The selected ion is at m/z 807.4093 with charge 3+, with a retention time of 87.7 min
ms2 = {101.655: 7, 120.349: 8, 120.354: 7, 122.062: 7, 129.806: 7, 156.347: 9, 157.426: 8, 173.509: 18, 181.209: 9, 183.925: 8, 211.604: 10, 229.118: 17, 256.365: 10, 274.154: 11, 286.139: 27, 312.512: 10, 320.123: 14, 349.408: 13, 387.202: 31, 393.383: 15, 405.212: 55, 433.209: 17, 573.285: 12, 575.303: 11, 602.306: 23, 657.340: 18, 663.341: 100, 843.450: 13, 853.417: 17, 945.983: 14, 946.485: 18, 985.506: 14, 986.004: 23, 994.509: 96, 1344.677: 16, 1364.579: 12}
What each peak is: 602.306 y_5; 843.450 y_7 +QI; 945.983 y_17^2; 994.509 y_18^2 +P; 229.118 b_2 +LD; 286.139 b_3 +G; 433.209 b_4 +F; 853.417 b_16^2; 985.506 y_18-H2O^2; 986.004 y_18-NH3^2; 405.212 a_4; 320.123 DGF internal; 946.485 y_17^2 iso1
Proposed peptide: LDGFPPGRPSPNNLDQICLPNR
Assignment confidence: 0.90
Mods: none
Protein's organism: Equus caballus
Measured neutral mass: 2419.206 Da
Residues whose order the peaks leave open: L1-D2, P6-D15, C18-R22

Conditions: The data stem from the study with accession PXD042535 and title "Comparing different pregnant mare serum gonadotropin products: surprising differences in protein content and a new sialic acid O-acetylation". The biological material was derived from Equus caballus. The study compares the protein composition and the site-specific N-glycosylation of four commercial pregnant mare serum gonadotropin (equine chorionic gonadotropin) products by proteomics. Each product is one run, analysed for protein identification and glycopeptides. 50 µg of each product digested by modified FASP (3K MWCO filter, DTT reduction, iodoacetamide alkylation) with trypsin or GluC for 16 h, C18 ZipTip desalting; LC-MS/MS on Q Exactive. Sample details: material: pregnant mare serum gonadotropin product; product: company C. Digestion: trypsin. Spectra were acquired on Q Exactive.